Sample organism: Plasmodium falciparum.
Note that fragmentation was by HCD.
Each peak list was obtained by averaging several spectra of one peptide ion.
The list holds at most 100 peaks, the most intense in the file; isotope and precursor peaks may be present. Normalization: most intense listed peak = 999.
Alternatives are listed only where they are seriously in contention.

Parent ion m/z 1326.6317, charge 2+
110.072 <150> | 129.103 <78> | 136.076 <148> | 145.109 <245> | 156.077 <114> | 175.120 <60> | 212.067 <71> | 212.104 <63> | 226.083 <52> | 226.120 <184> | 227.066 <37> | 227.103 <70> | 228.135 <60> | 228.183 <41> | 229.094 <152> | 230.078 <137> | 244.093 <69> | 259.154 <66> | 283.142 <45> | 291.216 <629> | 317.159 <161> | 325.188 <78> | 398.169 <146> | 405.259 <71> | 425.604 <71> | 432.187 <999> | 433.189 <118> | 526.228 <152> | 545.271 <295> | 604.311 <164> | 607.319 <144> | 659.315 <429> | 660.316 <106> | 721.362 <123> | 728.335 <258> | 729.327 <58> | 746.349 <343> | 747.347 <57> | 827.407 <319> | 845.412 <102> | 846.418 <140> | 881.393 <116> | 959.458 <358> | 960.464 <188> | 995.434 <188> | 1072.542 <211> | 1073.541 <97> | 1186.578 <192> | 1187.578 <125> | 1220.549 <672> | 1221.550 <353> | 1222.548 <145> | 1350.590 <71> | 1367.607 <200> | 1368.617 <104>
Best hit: (itraq4)-GDDINSVNLNVFPQNC(cam)NSNDK(itraq4)
Probability: 99%
Elemental formula: C104[13C]6H174N32[15N]2O40S | Calculated monoisotopic mass: 2651.2489 Da | Explained intensity: 79%
Annotated peaks: 145.109 -> cleaved tag, 226.120 -> int. PQ, 228.135 -> int. IN, 230.078 -> int. ND, 291.216 -> y1, 317.159 -> b2, 432.187 -> b3, 433.189 -> b3 M+1, 545.271 -> b4, 607.319 -> y4, 659.315 -> b5, 660.316 -> b5 M+1, 721.362 -> y5, 728.335 -> b6-H2O, 729.327 -> b6-H2O M+1, 746.349 -> b6, 747.347 -> b6 M+1, 827.407 -> b7-H2O, 845.412 -> b7, 881.393 -> y6, 959.458 -> b8, 960.464 -> b8 M+1, 995.434 -> y7, 1072.542 -> b9, 1073.541 -> b9 M+1, 1186.578 -> b10, 1187.578 -> b10 M+1, 1220.549 -> y9, 1221.550 -> y9 M+1, 1222.548 -> y9 M+2, 1350.590 -> y10-NH3, 1367.607 -> y10, 1368.617 -> y10 M+1